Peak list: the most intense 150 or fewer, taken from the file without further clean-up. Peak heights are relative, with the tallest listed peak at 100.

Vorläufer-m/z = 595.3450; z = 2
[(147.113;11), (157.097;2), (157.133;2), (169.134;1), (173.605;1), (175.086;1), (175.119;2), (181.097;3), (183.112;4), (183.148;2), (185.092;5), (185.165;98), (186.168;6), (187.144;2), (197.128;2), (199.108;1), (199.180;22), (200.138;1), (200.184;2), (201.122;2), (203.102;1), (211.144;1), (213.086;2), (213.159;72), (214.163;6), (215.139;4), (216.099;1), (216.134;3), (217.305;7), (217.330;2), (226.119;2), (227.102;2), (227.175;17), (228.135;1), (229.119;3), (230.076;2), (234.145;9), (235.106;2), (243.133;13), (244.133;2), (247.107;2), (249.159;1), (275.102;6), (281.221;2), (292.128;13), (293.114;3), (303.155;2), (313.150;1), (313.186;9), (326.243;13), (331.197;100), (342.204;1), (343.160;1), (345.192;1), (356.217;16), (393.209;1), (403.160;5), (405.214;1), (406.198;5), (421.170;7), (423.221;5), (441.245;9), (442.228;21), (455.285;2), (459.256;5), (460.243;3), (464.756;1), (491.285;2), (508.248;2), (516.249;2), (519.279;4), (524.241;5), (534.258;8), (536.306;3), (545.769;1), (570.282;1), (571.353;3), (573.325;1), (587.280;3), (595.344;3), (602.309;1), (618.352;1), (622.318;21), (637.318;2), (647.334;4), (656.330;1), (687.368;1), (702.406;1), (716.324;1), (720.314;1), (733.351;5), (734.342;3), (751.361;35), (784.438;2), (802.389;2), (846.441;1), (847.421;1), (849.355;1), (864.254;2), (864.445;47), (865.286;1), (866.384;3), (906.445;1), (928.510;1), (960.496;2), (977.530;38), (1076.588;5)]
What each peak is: [(147.11, "y1 +K"), (234.15, "y2 +S"), (331.20, "y3 +P"), (459.26, "y4 +Q"), (622.32, "y5 +Y"), (751.36, "y6 +E"), (864.45, "y7 +L"), (977.53, "y8 +I"), (1076.59, "y9 +V"), (213.16, "b2 +IV"), (326.24, "b3 +I"), (216.13, "y2-18"), (313.19, "y3-18"), (441.25, "y4-18"), (442.23, "y4-17"), (733.35, "y6-18"), (734.34, "y6-17"), (846.44, "y7-18"), (847.42, "y7-17"), (960.50, "y8-17"), (185.17, "a2"), (595.34, "precursor^2"), (157.10, "internal PS-28"), (185.09, "internal PS"), (199.18, "internal IL-28"), (215.14, "internal LE-28"), (226.12, "internal QP"), (227.18, "internal IL"), (243.13, "internal LE"), (275.10, "internal EY-18"), (292.13, "internal YQ"), (293.11, "internal EY"), (313.15, "internal QPS"), (356.22, "internal ILE"), (403.16, "internal EYQ-18"), (406.20, "internal LEY"), (421.17, "internal EYQ"), (455.29, "internal VILE"), (519.28, "internal ILEY"), (534.26, "internal LEYQ"), (186.17, "a2 iso1"), (200.18, "internal IL-28 iso1"), (214.16, "b2 iso1")]
Ranked matches: {"IVILEYQPSK": 0.99}
Formula: C56H92N12O16 | Calculated mass: 1188.6754 Da | Error: +0.0 ppm | Share of listed intensity explained: 84% | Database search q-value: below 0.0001 | Organism: Homo sapiens | Order not shown by the fragments: none

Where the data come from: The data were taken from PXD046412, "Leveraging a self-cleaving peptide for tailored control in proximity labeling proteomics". The biological material was derived from Homo sapiens. enzyme=trypsin. MS instrument: Q Exactive HF. The software merged each recognised isotope cluster into one peak at charge 1.